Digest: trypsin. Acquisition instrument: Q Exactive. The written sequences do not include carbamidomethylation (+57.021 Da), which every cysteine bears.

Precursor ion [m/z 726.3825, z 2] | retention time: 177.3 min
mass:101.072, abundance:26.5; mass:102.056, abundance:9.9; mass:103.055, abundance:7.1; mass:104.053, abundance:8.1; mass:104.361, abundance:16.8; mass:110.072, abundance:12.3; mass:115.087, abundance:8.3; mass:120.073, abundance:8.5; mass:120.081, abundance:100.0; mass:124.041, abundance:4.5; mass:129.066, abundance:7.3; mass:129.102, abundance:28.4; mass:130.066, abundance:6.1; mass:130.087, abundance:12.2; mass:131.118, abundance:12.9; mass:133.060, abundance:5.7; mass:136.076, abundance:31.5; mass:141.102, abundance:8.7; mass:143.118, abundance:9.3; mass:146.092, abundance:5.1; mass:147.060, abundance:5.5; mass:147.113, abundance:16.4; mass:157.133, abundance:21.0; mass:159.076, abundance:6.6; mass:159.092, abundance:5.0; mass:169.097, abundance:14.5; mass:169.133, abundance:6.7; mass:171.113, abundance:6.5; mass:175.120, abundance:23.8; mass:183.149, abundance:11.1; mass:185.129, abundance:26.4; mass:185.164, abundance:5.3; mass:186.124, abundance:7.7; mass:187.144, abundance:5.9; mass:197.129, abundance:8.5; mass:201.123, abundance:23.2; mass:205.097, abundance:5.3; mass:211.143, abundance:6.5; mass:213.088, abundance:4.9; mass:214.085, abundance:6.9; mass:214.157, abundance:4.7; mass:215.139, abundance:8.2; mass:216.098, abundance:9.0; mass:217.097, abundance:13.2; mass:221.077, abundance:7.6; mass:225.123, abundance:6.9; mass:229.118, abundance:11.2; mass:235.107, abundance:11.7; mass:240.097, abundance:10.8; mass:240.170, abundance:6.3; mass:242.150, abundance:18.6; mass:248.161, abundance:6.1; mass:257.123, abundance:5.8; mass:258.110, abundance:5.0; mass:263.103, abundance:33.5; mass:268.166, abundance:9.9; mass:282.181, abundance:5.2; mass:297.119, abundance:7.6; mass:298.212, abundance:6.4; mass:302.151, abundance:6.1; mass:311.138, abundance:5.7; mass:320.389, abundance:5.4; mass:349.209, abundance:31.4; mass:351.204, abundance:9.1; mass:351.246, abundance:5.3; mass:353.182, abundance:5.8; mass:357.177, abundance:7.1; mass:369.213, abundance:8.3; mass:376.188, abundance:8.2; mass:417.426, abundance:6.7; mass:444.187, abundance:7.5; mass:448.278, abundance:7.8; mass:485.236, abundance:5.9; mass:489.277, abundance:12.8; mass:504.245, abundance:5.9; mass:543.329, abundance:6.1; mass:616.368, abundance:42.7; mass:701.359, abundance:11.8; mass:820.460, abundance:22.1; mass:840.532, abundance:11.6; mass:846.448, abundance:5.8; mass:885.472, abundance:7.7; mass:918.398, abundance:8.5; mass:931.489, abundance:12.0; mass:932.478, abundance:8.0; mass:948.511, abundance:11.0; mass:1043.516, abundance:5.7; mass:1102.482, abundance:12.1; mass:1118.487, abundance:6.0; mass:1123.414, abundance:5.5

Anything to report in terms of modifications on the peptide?
No reportable modification.

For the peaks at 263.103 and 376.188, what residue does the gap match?
That is a gap of 113.085, so it matches leucine or isoleucine (L/I) (residue mass 113.084).

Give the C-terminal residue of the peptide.
It is lysine (K).

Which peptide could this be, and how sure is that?
FDLQQGFPAVTTK
Certainty: very high

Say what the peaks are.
{"101.072": "Imm-Q", "120.081": "Imm-F", "129.102": "y1-H2O", "130.087": "y1-NH3", "147.113": "y1", "235.107": "a2", "248.161": "y2", "263.103": "b2", "268.166": "int PAV", "302.151": "int GFP", "349.209": "y3", "357.177": "int DLQ", "369.213": "int PAVT", "376.188": "b3", "448.278": "y4", "485.236": "int DLQQ", "504.245": "b4", "616.368": "y6", "820.460": "y8", "931.489": "y9-NH3", "948.511": "y9"}